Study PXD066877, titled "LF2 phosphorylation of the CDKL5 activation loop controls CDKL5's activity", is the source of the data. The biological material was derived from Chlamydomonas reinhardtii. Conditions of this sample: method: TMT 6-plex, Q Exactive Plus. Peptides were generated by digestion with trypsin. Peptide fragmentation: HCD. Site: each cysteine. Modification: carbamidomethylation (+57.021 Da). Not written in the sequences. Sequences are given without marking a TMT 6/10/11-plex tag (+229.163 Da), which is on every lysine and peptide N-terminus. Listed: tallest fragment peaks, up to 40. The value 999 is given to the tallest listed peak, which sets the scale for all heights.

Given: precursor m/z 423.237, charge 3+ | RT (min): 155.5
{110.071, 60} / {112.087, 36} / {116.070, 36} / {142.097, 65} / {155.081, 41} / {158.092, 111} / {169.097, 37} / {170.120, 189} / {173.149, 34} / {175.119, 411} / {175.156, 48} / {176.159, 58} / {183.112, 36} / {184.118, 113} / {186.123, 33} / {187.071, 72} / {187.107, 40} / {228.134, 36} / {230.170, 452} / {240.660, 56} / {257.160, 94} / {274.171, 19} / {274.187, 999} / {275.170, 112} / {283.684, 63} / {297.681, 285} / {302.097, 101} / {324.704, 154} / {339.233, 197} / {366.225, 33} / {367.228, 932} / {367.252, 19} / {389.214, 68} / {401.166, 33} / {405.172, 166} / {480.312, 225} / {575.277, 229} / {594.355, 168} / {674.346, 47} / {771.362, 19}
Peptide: HLNVGEDVR
P(correct): 99%
Alternatives: none
PTMs: only the fixed ones
Molecular formula: C51[13C]4H91N16[15N]O17
Monoisotopic mass: 1266.6883 Da
Share of listed intensity explained: 80%
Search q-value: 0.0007
Protein's organism: Chlamydomonas reinhardtii
Assignments: 110.071 (immonium H), 112.087 (immonium R-NH3), 158.092 (y1-NH3+), 175.119 (y1+), 184.118 (b1++), 187.071 (int(GE)), 228.134 (int(LN)), 230.170 (whole tag), 240.660 (b2++), 257.160 (y2-NH3+), 274.187 (y2+), 297.681 (b3++), 302.097 (int(GED)), 339.233 (a1+), 367.228 (b1+), 389.214 (y3+), 401.166 (int(VGED)), 480.312 (b2+), 575.277 (y5+), 594.355 (b3+), 674.346 (y6+), 771.362 (y7-NH3+)